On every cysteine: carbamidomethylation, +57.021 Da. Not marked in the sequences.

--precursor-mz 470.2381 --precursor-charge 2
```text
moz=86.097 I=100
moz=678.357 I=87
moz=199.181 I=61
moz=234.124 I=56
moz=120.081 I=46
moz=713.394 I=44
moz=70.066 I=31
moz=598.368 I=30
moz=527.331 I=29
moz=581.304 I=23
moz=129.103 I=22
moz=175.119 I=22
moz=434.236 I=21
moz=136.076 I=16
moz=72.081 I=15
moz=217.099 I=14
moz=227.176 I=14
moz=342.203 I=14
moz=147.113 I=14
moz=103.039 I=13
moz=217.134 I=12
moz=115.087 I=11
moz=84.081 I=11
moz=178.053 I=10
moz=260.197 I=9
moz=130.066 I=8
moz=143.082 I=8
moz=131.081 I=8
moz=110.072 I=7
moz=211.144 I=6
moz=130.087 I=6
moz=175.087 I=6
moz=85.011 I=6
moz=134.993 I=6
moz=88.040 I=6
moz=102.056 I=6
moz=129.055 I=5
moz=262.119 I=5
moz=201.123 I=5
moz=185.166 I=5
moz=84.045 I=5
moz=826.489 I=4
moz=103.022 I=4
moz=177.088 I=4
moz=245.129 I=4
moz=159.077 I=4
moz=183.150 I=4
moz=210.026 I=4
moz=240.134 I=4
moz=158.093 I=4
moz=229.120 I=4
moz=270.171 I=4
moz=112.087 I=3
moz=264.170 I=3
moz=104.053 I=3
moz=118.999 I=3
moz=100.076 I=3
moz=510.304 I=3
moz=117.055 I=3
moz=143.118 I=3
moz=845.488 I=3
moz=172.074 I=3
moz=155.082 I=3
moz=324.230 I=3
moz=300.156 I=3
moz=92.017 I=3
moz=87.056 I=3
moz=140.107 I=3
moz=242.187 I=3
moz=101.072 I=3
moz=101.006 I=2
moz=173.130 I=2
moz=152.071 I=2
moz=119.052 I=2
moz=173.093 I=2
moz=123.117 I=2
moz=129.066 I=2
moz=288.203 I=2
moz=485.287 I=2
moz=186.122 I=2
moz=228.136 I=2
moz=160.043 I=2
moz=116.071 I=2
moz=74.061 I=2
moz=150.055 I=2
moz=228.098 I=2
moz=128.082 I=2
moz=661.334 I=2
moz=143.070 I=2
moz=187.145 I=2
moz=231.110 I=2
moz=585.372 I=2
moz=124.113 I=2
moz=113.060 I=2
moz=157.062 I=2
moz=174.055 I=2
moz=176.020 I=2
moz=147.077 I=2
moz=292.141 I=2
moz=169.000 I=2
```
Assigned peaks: 175.12 is y1, 434.24 is y4, 581.30 is y5, 678.36 is y6, 262.12 is b2, 158.09 is y1-NH3, 661.33 is y6-NH3, 87.06 is a1, 234.12 is a2, 70.07 is imm P, 74.06 is imm T, 112.09 is imm R-NH3, 120.08 is imm F
Potential peptides: {"NFPFGTTR": "good, 90%"}
Mods: none; Formula: C43H62N12O12; Calculated mass: 938.4610 Da; Precursor error: +0.7 ppm; Matched intensity: 31%; Bond coverage: 4 of 7; Source protein: Multiple RNA-binding domain-containing protein 1 (MRD1, Q06106); Protein positions: 538-545; Residues whose order the peaks leave open: N1-F2, G5-T7

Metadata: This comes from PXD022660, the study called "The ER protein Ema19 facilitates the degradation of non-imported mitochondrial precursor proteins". The study covers Chlamydomonas reinhardtii and Saccharomyces cerevisiae. Sample details: material: cell lysate; medium: full medium with 2% glucose; extract: GFP-Trap co-immunoprecipitation, on-bead tryptic digest. For digestion, trypsin was used. The measurements were made on Q Exactive HF. Where isotope peaks gave a fragment's charge, it was converted to its singly charged m/z.